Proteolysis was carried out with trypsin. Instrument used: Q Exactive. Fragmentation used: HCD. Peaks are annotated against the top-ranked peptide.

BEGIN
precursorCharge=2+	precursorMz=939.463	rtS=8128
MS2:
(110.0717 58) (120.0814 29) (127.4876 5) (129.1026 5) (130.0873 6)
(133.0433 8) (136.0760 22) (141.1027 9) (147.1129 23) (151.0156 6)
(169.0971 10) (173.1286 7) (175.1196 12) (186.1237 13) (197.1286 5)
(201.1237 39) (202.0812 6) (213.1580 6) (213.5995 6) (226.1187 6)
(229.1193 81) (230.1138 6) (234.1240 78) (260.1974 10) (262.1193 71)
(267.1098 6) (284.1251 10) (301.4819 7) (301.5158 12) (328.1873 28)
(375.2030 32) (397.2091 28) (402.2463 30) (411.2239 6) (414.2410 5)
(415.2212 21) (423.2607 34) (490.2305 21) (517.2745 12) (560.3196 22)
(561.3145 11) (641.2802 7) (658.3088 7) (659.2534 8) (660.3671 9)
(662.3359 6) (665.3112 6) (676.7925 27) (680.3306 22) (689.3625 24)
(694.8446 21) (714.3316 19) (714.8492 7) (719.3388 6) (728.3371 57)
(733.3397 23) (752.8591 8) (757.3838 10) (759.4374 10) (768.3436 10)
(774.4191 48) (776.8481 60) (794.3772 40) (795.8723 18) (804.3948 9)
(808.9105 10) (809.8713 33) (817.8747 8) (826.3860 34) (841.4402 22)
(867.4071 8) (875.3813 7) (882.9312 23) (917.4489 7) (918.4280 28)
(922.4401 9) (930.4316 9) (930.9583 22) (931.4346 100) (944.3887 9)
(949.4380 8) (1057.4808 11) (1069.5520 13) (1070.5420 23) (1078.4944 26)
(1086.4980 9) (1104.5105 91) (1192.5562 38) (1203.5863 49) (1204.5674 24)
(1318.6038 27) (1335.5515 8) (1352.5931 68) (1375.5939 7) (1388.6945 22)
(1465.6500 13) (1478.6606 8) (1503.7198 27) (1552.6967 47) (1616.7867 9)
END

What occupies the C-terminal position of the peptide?
Lysine [K].

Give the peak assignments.
110.0717: imm. H
120.0814: imm. F
129.1026: y1-H2O
130.0873: y1-NH3
136.0760: imm. Y
147.1129: y1
201.1237: int LD-CO
229.1193: int LD
234.1240: a2
260.1974: y2
262.1193: b2
267.1098: int EH
375.2030: b3
423.2607: y3
490.2305: b4
560.3196: y4
689.3625: y5
694.8446: y10^2
719.3388: b11-H2O^2
728.3371: b11^2
757.3838: b6-NH3
774.4191: b6
804.3948: y6
808.9105: y12^2
809.8713: b12^2
918.4280: y7
930.9583: precursor-NH3^2
1086.4980: y8-H2O
1104.5105: y8
1203.5863: y9
1318.6038: b10
1388.6945: y10
1503.7198: y11

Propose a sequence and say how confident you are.
NFLDK(cam)VWNDEHYIK 90%

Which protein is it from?
Transferrin receptor protein 1 (TFRC, Q90997, Gallus gallus), residues 185 to 198.

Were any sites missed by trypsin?
There are none.

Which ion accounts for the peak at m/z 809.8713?
m/z: 809.8713 | Ion: b12^2 | Description: the first 12 residues (NFLDKVWNDEHY), charge 2+